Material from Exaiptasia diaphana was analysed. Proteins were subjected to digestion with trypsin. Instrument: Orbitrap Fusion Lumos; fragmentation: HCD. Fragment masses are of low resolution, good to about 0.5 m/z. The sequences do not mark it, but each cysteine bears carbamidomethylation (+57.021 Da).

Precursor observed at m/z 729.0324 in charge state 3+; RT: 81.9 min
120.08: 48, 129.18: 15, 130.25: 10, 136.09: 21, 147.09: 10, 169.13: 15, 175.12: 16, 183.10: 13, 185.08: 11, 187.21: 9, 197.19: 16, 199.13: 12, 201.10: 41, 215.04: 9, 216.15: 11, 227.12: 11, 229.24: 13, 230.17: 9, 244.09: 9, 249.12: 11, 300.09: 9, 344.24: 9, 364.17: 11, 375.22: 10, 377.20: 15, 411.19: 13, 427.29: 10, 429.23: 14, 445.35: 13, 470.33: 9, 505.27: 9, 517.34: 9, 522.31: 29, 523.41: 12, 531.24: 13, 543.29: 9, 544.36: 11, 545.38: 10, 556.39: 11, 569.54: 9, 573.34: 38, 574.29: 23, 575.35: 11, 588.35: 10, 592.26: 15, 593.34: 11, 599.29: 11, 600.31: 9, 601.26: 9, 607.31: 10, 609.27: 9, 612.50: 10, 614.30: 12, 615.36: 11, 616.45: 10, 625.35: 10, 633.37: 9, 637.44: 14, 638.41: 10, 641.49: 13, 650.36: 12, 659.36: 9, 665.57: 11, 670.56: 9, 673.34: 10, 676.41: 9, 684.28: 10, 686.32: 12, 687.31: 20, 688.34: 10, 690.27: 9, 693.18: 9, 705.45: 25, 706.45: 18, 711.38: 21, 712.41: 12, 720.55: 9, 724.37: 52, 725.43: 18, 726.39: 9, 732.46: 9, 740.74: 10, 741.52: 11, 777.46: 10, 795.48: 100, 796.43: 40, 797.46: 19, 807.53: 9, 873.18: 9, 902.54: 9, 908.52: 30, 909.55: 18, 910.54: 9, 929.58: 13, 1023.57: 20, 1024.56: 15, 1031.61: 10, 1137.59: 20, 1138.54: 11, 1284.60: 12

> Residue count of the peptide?
19 amino acid residues.

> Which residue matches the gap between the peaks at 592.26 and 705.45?
Measured gap 113.19 versus residue mass 113.08: a match to leucine or isoleucine (L/I).

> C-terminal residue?
Arginine [R].

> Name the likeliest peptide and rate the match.
EVAEYIPVFNDIASDFVTR, 99%

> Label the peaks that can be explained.
120.08 = F immonium, 136.09 = Y immonium, 175.12 = y_1, 201.10 = a_2, 229.24 = b_2, 300.09 = b_3, 375.22 = y_3, 411.19 = b_4-H2O, 429.23 = b_4, 505.27 = y_4-NH3, 522.31 = y_4, 523.41 = y_4 M+1, 569.54 = y_10²⁺, 592.26 = b_5, 637.44 = y_5, 705.45 = b_6, 724.37 = y_6, 725.43 = y_6 M+1, 777.46 = y_7-H2O, 795.48 = y_7, 796.43 = y_7 M+1, 908.52 = y_8, 909.55 = y_8 M+1, 1023.57 = y_9, 1024.56 = y_9 M+1, 1137.59 = y_10, 1138.54 = y_10 M+1, 1284.60 = y_11

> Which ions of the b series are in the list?
b2, b3, b4, b5 and b6.